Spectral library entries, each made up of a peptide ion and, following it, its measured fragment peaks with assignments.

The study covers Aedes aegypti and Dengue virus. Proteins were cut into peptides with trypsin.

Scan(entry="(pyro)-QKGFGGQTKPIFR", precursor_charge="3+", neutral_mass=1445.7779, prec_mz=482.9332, peak_mz=[101.071,102.055,110.071,120.081,129.066,129.102,130.086,136.075,139.086,141.102,143.117,147.112,157.133,158.092,173.127,175.118,177.101,183.149,185.128,185.164,197.128,201.085,205.096,211.143,212.137,222.123,223.107,230.149,240.133,243.108,244.164,250.118,251.101,266.665,279.144,285.131,297.155,305.160,322.185,375.234,398.247,416.228,435.270,444.219,468.245,473.775,474.306,493.777,501.237,502.287,515.296,532.322,575.285,575.821,576.318,593.323,604.331,658.423,660.416,686.321,761.463,780.424,795.484,1003.564], rel_int=[5.0,5.3,18.3,19.6,4.2,100.0,4.1,8.5,2.7,3.8,2.8,6.7,3.6,4.0,4.6,22.3,9.2,6.1,2.8,2.9,6.2,3.0,4.2,3.8,3.0,8.2,3.1,7.3,14.3,3.5,3.9,2.9,5.2,8.4,5.7,2.8,7.6,5.0,7.6,7.2,4.6,8.6,6.6,3.7,2.8,3.6,4.1,2.9,2.8,12.6,5.7,89.2,4.8,3.3,3.7,4.2,10.6,8.3,9.5,3.3,14.0,4.8,4.6,5.7], assignment=["immonium Q","","","immonium F","","","","","","","","","","y1-NH3","","y1","int(GF-CO)","int(PI-CO)","","","","","int(GF)","int(PI)","a2","b2-H2O","b2-NH3","int(TK)","b2","int(GGQ)","","","","y4^2","b3-H2O","","b3","y2-NH3","y2","","","a4","y3","b4","","y8^2","","y9-NH3^2","","y9^2","y4-NH3","y4","","y10^2","y10^2 iso1","","y11^2","","y5","b7","y6","","","y9"])
Certainty: very high

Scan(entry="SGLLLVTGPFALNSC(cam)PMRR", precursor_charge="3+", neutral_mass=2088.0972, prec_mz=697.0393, peak_mz=[144.083,145.060,147.112,155.081,173.128,175.119,185.164,199.180,201.122,213.123,213.159,217.133,227.102,227.175,229.100,230.150,240.134,245.128,258.144,284.195,295.238,314.206,326.206,343.233,353.217,358.142,371.228,373.187,425.275,439.291,456.222,456.317,466.302,470.296,484.312,505.208,532.220,542.283,552.771,559.312,665.334,666.319,674.832,694.829,703.343,731.852,745.353,753.867,789.344,794.396,794.890,803.401,825.457,851.436,859.943,889.456,903.390,916.485,920.417,1016.475,1087.518,1331.621,1332.628,1388.650], rel_int=[3.2,4.1,5.4,3.2,4.0,22.3,5.4,14.9,5.1,11.8,3.3,4.4,3.0,13.2,3.8,4.5,6.9,4.6,80.9,3.7,4.4,2.7,12.8,15.4,7.1,9.0,33.4,3.1,4.3,5.6,2.9,8.6,4.9,5.5,13.1,5.9,2.7,7.1,2.9,2.7,4.1,5.1,14.5,6.9,52.3,4.1,4.5,87.7,5.3,4.7,6.4,100.0,4.1,4.5,79.6,3.9,13.7,25.4,3.6,10.6,7.4,2.6,3.4,3.1], assignment=["","b2","","int(GP)","int(VT-CO)","y1","int(LV-CO)","int(LL-CO)","int(VT)","","int(LV)","int(PF-CO)","","int(LL)","int(PM)","a3","b3-H2O","int(PF)","b3","int(GLL)","","int(LVT)","","a4","b4-H2O","","b4","int(GPFA)","","","","a5","b5-H2O","","b5","","","y4-NH3","y9^2","y4","","y11-NH3^2","y11^2","y12-NH3^2","y12^2","","y13-NH3^2","y13^2","y6-NH3","y14-H2O^2","y14-NH3^2","y14^2","","y15-NH3^2","y15^2","","y7-NH3","y16^2","y7","y8-NH3","y9-NH3","y11-NH3","y11-NH3 iso1","y12-NH3"])
Certainty: very high

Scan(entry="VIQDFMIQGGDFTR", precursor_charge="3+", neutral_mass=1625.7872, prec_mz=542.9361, peak_mz=[120.081,129.102,130.086,136.076,147.113,159.113,169.097,175.119,183.149,185.165,187.108,211.144,213.160,217.135,230.112,233.128,240.134,242.150,244.093,245.130,251.120,255.149,259.140,261.122,263.102,276.167,279.116,283.144,288.202,315.134,357.176,374.175,381.680,387.239,391.160,394.143,412.186,423.235,428.215,429.173,446.263,456.244,490.227,493.210,508.254,522.201,525.271,538.260,571.325,590.236,595.284,603.314,604.277,635.282,637.297,642.418,652.304,703.324,734.352,762.355,763.338,780.361,784.368,893.445], rel_int=[61.4,34.8,10.5,27.9,13.7,7.3,9.2,28.9,11.5,29.5,7.9,12.6,10.9,11.7,7.6,10.0,10.5,9.2,18.0,7.1,15.0,27.4,7.8,10.8,14.4,13.9,9.6,22.1,9.5,25.4,8.2,10.2,15.3,23.5,19.6,14.9,27.9,41.5,8.1,9.0,9.9,8.5,7.3,7.9,8.7,7.7,11.1,7.6,9.5,15.4,14.5,10.8,25.8,9.7,7.1,12.6,100.0,9.9,9.1,9.6,34.5,41.7,8.6,12.7], assignment=["immonium F","","","","","","","y1","","a2","","","b2","int(MI-CO)","","","","int(IQ)","int(QD)","int(MI)","int(FM-CO)","","y2-NH3","y4-NH3^2","int(DF)","y2","int(FM)","","","","int(IQD)","","y7-H2O^2","","int(QDF)","int(DFM)","","y3","","","","b4","","","","int(QDFM)","","y4","","","y5","b5","","y6-NH3","","","y6","","b6","y7-H2O","y7-NH3","y7","","y8"])
Certainty: very high

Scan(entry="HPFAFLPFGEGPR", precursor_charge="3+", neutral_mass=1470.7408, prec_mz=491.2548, peak_mz=[102.055,103.054,110.071,112.087,120.081,126.128,129.102,130.086,136.075,147.112,155.081,158.092,159.091,162.103,175.118,199.180,201.122,211.180,212.139,217.133,219.148,227.175,233.164,235.118,240.177,245.128,255.145,261.159,265.154,272.172,285.134,289.192,294.167,302.151,312.166,316.165,329.191,329.222,333.190,364.176,374.244,380.192,435.226,453.223,458.234,463.235,498.228,515.256,548.326,554.286,572.298,576.319,582.277,587.390,600.291,645.305,651.347,662.324,667.368,685.381,695.363,713.375,742.354,759.376], rel_int=[2.4,2.0,14.9,3.0,100.0,2.4,9.7,3.4,4.8,4.9,2.5,3.4,3.6,2.9,11.6,47.5,5.3,3.1,3.2,23.7,6.1,53.7,6.7,30.9,2.1,12.0,5.7,8.2,96.9,2.5,2.5,2.8,2.0,2.8,8.9,12.9,26.6,3.5,2.1,24.5,6.1,9.1,4.9,12.5,4.1,7.4,3.1,52.4,3.1,9.7,8.6,2.2,15.9,4.6,28.0,2.5,2.3,51.8,8.5,9.1,10.7,20.5,3.3,51.8], assignment=["immonium E","","immonium H","immonium R-NH3","immonium F","","","","","","int(GP)","y1-NH3","","","y1","","","","","int(PF-CO)","","","int(FL-CO)","b2","","int(PF)","y2-NH3","int(FL)","","y2","","","","int(PFG)","y3-NH3","int(PFA)","y3","","","b3-H2O","","y7^2","","b4","y4","int(PFAF)","y5-NH3","y5","","","a5","int(PFAFL)","b5-H2O","","b5","","","y6","","a6","b6-H2O","b6","y7-NH3","y7"])
Certainty: very high